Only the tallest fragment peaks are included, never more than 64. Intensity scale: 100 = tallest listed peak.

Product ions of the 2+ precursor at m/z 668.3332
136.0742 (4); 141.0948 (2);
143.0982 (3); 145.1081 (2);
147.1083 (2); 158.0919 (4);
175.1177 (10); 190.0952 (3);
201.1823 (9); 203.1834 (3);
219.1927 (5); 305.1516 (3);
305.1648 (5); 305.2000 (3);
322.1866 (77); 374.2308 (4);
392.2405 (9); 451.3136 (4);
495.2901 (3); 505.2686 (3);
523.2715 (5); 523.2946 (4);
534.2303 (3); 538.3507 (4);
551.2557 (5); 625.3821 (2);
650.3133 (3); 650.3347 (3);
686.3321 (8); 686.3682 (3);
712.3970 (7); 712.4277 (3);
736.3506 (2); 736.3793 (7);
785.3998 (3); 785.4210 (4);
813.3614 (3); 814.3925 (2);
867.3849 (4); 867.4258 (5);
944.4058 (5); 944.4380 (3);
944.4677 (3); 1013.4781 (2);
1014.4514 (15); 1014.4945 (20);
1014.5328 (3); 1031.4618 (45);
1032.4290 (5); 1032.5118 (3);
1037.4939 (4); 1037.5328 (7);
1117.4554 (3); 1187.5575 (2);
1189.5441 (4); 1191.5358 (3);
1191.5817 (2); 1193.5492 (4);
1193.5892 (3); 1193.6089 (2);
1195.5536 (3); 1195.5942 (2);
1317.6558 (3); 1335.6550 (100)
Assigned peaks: 175.1177 [y1 +R] | 322.1866 [y2 +F] | 551.2557 [y5 +GGD] | 650.3347 [y6 +V] | 944.4380 [y8 +MY] | 392.2405 [b1 +(+304.21)-S] | 523.2946 [b2 +M] | 785.4210 [b4 +YV] | 1014.4945 [b7 +GGD] | 158.0919 [y1-NH3] | 305.1648 [y2-NH3] | 534.2303 [y5-NH3] | 505.2686 [b2-H2O] | 495.2901 [a2] | 136.0742 [immonium Y]
Ranked matches:
1) (+304.21)-SMYVGGDFR, probability 99%
Mods: an iTRAQ 8-plex tag on the N-terminus; Formula: C52[13C]7H90N15[15N]O17S; Mass error: -5.8 ppm; Intensity explained: 32%; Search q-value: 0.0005; Neutral mass: 1334.652 Da

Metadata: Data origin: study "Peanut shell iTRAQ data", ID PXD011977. organism=Arachis hypogaea. Conditions of this sample: run type: fraction series; material: shell; extract: high-pH reversed-phase peptide fraction; itraq channels: mixed treatment conditions. Protein digestion was performed with trypsin. What were the spectra measured on? TripleTOF 5600.